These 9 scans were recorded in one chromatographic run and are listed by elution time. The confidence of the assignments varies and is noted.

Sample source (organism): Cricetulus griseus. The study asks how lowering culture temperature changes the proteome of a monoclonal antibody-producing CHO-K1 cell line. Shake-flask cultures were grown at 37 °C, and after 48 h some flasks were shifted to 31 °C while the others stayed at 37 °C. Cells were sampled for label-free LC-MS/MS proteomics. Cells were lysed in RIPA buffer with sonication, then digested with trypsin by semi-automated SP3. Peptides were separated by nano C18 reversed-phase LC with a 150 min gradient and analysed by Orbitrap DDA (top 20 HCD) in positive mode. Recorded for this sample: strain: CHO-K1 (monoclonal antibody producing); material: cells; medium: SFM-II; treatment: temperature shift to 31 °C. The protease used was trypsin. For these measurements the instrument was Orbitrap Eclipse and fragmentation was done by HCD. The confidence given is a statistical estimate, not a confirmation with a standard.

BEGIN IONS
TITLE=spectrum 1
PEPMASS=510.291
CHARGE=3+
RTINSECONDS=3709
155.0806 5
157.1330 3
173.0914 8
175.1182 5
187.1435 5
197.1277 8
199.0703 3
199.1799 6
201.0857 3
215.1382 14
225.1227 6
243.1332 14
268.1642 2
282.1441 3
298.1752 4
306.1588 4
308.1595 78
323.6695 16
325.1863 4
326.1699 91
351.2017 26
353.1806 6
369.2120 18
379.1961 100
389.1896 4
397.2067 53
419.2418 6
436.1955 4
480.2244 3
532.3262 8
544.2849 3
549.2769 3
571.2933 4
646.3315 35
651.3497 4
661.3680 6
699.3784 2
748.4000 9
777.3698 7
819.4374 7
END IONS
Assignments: no assignments
Rank 1: unknown

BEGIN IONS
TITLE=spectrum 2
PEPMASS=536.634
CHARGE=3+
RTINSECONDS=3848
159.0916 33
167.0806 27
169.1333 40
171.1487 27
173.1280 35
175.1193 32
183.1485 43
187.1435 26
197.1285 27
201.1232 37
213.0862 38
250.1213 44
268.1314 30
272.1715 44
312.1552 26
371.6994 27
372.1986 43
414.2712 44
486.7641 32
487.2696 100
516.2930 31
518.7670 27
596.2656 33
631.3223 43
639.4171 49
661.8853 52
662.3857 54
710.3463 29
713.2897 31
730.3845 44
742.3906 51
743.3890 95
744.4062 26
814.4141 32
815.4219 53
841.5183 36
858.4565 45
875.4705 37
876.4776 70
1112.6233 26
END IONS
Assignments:
167.0806  b2-H2O
268.1314  b3-H2O
414.2712  y4
639.4171  y6
661.8853  y13^2
662.3857  y13^2 iso1
841.5183  y8
1112.6233  y11
Rank 1: PSTPLDGVTTPKPLGK (90%)
Modifications: none
Cleavages seen: 5 of 15

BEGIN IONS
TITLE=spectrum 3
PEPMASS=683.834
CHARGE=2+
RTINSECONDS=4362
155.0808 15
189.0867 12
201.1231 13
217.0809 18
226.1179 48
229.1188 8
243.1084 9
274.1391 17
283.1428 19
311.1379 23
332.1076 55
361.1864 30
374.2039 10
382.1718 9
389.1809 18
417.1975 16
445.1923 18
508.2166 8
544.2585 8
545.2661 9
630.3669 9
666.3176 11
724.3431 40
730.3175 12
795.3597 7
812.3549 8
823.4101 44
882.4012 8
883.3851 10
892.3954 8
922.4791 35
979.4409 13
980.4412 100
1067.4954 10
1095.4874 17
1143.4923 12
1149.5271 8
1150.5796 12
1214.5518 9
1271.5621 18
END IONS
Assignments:
189.0867  a2
217.0809  b2
332.1076  b3
361.1864  GGFV internal
417.1975  a4
445.1923  b4
544.2585  b5
724.3431  y7
823.4101  y8
922.4791  y9
1150.5796  y11
Rank 1: SEDIVVGC[Carbamidomethyl]GGFVK (90%)
Modifications: carbamidomethylation on C8
Cleavages seen: 5 of 12

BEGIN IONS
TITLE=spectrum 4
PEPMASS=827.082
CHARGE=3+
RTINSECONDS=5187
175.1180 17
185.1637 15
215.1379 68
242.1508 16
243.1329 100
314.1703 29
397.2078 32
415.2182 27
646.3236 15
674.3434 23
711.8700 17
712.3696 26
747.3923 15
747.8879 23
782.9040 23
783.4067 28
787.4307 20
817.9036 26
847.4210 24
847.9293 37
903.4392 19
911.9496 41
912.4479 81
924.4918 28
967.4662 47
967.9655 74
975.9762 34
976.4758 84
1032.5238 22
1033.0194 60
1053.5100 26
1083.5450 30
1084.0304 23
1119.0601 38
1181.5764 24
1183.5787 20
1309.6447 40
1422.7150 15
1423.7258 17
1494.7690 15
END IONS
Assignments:
175.1180  y1
215.1379  a2
242.1508  IQ internal
243.1329  b2
314.1703  b3
397.2078  b4-H2O
415.2182  b4
646.3236  y10-H2O^2
674.3434  y5
711.8700  y11^2
712.3696  y11^2 iso1
747.3923  y12^2
747.8879  y12^2 iso1
782.9040  y13^2
783.4067  y13^2 iso1
787.4307  y6
847.4210  y14^2
847.9293  y14^2 iso1
903.4392  b16^2
911.9496  y15^2
912.4479  y15^2 iso1
924.4918  y7
967.4662  y16-H2O^2
967.9655  b17^2
976.4758  y16^2
1033.0194  y17^2
1083.5450  y18^2
1119.0601  y19^2
1181.5764  y9
1183.5787  y20^2
1309.6447  y10
1422.7150  y11
1423.7258  y11 iso1
Rank 1: LEATLQ[Deamidated]EEAAIQQEHLEELQR (85%); alternatively LEATLQEEAAIQQEHLEELQR isolated at M+1 (10%)
Modifications: deamidation on Q6
Cleavages seen: 17 of 20

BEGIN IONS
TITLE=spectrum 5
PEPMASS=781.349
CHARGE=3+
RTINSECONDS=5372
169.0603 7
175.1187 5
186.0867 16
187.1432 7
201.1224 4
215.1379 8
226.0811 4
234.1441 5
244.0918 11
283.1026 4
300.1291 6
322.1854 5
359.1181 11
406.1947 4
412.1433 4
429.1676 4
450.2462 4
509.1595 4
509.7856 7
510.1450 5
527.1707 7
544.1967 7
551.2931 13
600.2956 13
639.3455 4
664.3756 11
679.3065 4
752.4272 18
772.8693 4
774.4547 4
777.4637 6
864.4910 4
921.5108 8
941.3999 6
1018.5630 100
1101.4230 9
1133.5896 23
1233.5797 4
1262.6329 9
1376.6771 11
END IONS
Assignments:
234.1441  y2
406.1947  y4
639.3455  b7
679.3065  y6
752.4272  b8
941.3999  y8
1101.4230  y9
Rank 1: KGPDGLALPN[Deamidated]NYC[Carbamidomethyl]DFC[Carbamidomethyl]LGDSK (40%); alternatively KGPDGLALPNN[Deamidated]YC[Carbamidomethyl]DFC[Carbamidomethyl]LGDSK (40%); alternatively something unlisted (20%)

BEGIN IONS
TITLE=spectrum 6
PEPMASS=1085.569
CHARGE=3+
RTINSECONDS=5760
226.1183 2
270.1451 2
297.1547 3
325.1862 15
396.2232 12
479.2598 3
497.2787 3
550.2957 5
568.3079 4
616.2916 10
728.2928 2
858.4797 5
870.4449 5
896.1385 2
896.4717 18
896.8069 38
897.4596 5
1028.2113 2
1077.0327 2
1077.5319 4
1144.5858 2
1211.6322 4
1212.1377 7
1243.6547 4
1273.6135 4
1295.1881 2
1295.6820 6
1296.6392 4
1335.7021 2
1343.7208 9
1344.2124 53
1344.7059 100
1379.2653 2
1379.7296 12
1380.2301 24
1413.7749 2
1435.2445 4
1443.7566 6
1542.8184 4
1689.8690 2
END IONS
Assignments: no assignments
Rank 1: no peptide assigned

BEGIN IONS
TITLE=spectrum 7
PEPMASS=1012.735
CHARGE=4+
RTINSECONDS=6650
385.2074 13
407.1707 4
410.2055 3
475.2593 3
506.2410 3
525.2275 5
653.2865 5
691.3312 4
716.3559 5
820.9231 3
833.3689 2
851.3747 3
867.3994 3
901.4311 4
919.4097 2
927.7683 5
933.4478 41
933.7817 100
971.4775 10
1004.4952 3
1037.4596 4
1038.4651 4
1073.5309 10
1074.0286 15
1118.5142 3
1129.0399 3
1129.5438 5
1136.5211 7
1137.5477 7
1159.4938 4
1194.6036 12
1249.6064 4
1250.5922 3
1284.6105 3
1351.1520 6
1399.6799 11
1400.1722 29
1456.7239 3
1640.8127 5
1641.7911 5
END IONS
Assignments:
407.1707  GYW internal
410.2055  PPSQ internal
475.2593  y4
506.2410  VGYW internal
525.2275  PPSQD internal
653.2865  PPSQDQ internal
691.3312  y6
833.3689  b8-H2O
851.3747  b8
933.4478  y25^3
933.7817  y25^3 iso1
1037.4596  b9
1038.4651  b9 iso1
1073.5309  y19^2
1074.0286  y19^2 iso1
1118.5142  b10-H2O
1129.0399  y20-NH3^2
1129.5438  y20-NH3^2 iso1
1136.5211  b10
1137.5477  y20^2
1159.4938  y10
1249.6064  b11
1250.5922  y22-NH3^2
1351.1520  y24^2
1399.6799  y25^2
1400.1722  y25^2 iso1
1640.8127  b15-H2O
1641.7911  b15-NH3
Rank 1: LDSSEVGYWVLPPSQDQPLVEANHLLHESDTDKDGR isolated at M+1 (75%); alternatively LDSSEVGYWVLPPSQDQPLVEAN[Deamidated]HLLHESDTDKDGR (5%); alternatively something unlisted (20%)

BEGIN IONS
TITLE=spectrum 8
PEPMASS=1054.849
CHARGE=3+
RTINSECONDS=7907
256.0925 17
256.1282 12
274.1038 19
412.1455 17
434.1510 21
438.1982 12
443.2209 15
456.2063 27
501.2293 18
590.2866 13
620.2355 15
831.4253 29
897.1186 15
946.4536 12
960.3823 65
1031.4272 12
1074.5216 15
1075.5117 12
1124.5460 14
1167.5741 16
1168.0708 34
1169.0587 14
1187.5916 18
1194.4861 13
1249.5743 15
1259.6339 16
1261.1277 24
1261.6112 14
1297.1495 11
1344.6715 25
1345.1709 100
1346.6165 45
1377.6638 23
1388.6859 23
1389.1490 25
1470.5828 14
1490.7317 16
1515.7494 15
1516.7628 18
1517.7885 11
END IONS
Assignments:
256.0925  b3-H2O
256.1282  SPA internal
274.1038  b3
443.2209  y3
456.2063  b5-H2O
590.2866  y4
831.4253  y7
946.4536  y8
1075.5117  y9
1124.5460  y21^2
1168.0708  y22^2
1259.6339  y11
1261.1277  y24^2
1345.1709  y26^2
1388.6859  y27^2
1516.7628  y14
Rank 1: EGSLSPASVSSDTLSDLGISALQ[Deamidated]DGLAFHMR (70%); alternatively something unlisted (30%)

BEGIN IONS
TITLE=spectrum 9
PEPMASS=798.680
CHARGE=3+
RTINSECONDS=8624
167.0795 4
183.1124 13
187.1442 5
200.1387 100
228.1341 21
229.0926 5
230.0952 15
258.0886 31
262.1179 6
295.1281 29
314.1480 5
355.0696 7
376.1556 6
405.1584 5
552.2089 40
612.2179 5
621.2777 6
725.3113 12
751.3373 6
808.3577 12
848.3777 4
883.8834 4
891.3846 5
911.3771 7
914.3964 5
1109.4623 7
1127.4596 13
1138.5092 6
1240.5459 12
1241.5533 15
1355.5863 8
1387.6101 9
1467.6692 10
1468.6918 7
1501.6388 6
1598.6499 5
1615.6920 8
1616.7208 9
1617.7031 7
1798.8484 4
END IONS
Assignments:
200.1387  a2
228.1341  b2
229.0926  NN internal
230.0952  PC[Carbamidomethyl]-CO internal
258.0886  PC[Carbamidomethyl] internal
262.1179  FN internal
295.1281  y2
405.1584  PC[Carbamidomethyl]F internal
552.2089  y4
725.3113  PDMMHL internal
1138.5092  b9
1467.6692  b12
Rank 1: NLPDMMHLWSEIFNNPC[Carbamidomethyl]FE (90%)
Modifications: carbamidomethylation on C17
Cleavages seen: 5 of 18